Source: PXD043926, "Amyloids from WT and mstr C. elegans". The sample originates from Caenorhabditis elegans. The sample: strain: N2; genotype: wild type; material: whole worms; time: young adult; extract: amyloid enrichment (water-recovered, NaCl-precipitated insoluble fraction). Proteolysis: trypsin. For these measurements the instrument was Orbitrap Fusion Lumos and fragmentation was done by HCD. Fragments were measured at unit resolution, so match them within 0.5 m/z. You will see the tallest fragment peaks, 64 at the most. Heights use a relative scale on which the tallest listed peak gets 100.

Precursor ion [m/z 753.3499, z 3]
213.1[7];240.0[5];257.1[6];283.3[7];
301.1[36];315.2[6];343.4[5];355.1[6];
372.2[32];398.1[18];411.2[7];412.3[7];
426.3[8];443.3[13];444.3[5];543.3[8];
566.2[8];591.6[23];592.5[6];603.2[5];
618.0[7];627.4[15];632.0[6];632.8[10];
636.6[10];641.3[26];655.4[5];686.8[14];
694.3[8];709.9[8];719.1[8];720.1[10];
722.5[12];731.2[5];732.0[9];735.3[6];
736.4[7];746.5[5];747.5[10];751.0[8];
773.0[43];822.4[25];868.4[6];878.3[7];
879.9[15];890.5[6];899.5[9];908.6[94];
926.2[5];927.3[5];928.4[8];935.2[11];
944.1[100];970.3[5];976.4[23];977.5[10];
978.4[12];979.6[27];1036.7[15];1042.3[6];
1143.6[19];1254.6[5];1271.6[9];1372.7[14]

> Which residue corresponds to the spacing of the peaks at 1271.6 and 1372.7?
The gap is 101.1, which matches threonine (T), residue mass 101.0.

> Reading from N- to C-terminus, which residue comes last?
Lysine, symbol K.

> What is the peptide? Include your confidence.
DANAAGDVTATQTNAYKC(+57.02)STAK, 99%

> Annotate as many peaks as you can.
301.1,b3
355.1,b4-NH3
372.2,b4
443.3,b5
444.3,b5 isotope
566.2,y5
627.4,y11-H2O 2+
636.6,y11 2+
686.8,y12 2+
694.3,y6
722.5,y13 2+
747.5,precursor-H2O 3+
773.0,y14 2+
822.4,y15 2+
868.4,b10-H2O
879.9,y16 2+
899.5,y17-H2O 2+
908.6,y17 2+
928.4,y8
944.1,y18 2+
979.6,y19 2+
1036.7,y20 2+
1143.6,y10
1254.6,y11-NH3
1271.6,y11
1372.7,y12

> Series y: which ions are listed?
y5, y6, y8, y10, y11, y12, y13, y14, y15, y16, y17, y18, y19 and y20.

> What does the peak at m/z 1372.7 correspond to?
That peak, m/z 1372.7, is y12: the last 12 residues (TQTNAYKCSTAK), charge 1+.